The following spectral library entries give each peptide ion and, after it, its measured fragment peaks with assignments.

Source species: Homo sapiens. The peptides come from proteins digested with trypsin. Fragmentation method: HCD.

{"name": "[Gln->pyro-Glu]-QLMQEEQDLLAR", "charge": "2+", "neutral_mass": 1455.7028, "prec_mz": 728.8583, "masses": [120.081, 149.074, 175.119, 185.165, 213.086, 213.159, 227.102, 240.097, 241.081, 246.156, 258.108, 260.106, 326.243, 332.107, 340.186, 342.128, 356.163, 359.239, 369.138, 372.122, 373.190, 387.151, 389.146, 472.324, 484.221, 502.175, 533.266, 533.765, 541.335, 542.274, 544.800, 551.277, 558.202, 587.351, 599.282, 601.348, 608.290, 613.274, 614.265, 671.287, 698.379, 702.412, 714.388, 715.405, 742.304, 826.439, 827.427, 844.451, 879.949, 880.436, 888.514, 929.977, 938.463, 955.480, 973.493, 985.386, 1066.524, 1067.512, 1083.549, 1084.530, 1088.589, 1101.549, 1201.671, 1427.749], "heights": [44, 94, 239, 328, 57, 396, 126, 70, 95, 536, 235, 387, 128, 59, 103, 72, 419, 378, 59, 80, 165, 97, 91, 352, 158, 46, 65, 70, 77, 304, 81, 51, 48, 385, 110, 55, 45, 178, 54, 78, 100, 92, 255, 602, 57, 100, 71, 836, 77, 86, 93, 86, 44, 174, 1000, 56, 80, 50, 44, 257, 610, 227, 63, 81], "ion": ["", "", "y1", "", "", "", "", "int. QE-H2O", "", "y2", "int. QE", "int. MQ", "", "", "", "", "b3", "y3", "int. QEE-H2O", "", "int. LMQ", "int. QEE", "int. MQE", "y4", "b4", "int. EEQD", "", "", "", "y9-H2O++", "", "y9++", "", "y5", "", "", "y10-NH3++", "", "", "", "y6-NH3", "", "", "y6", "b6", "y7-H2O", "y7-NH3", "y7", "", "", "", "", "", "y8-H2O", "y8", "b8", "", "", "y9-H2O", "y9-NH3", "", "y9", "", ""]}
Match confidence: 99%